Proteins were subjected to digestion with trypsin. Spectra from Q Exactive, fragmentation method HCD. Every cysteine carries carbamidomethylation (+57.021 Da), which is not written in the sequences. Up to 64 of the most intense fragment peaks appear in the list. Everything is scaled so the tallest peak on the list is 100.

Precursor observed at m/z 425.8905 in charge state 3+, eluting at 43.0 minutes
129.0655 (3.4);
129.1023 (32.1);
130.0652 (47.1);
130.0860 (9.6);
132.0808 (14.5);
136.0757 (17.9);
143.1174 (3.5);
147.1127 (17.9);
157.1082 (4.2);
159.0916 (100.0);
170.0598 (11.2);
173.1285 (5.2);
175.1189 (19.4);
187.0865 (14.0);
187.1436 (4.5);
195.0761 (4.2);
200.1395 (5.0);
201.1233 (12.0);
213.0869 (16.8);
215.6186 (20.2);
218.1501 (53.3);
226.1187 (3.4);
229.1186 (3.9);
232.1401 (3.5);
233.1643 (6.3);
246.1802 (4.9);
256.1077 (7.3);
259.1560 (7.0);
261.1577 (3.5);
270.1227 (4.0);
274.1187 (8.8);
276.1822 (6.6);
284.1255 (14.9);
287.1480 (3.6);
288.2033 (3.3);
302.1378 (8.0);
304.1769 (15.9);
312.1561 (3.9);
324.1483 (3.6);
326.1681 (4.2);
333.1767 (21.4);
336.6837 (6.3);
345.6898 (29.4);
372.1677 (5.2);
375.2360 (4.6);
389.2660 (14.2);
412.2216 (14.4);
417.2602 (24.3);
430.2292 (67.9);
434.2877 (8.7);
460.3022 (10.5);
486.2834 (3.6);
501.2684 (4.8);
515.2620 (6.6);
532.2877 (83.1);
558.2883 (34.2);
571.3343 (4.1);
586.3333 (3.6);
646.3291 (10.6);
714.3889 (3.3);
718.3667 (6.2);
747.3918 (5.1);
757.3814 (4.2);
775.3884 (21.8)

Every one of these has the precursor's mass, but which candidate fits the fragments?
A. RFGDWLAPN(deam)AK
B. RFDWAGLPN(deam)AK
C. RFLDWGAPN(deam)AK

Option C. The matched b and y ions number 8 for A, 6 for B and 12 for C.

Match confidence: 99%
Labelled peaks: int. GA (129.0655), y1-H2O+ (129.1023), y1-NH3+ (130.0860), y1+ (147.1127), imm(W) (159.0916), y2-H2O+ (200.1395), y2-NH3+ (201.1233), int. PN(deam) (213.0869), y4++ (215.6186), y2+ (218.1501), int. GAP (226.1187), int. LD (229.1186), int. FL-CO (233.1643), int. FL (261.1577), a2+ (276.1822), int. APN(deam) (284.1255), b2-NH3+ (287.1480), b2+ (304.1769), y3+ (333.1767), a3+ (389.2660), y4-H2O+ (412.2216), b3+ (417.2602), y4+ (430.2292), y5+ (501.2684), b4-NH3+ (515.2620), b4+ (532.2877), y6+ (558.2883), b5+ (718.3667), a6+ (747.3918), b6-H2O+ (757.3814), b6+ (775.3884)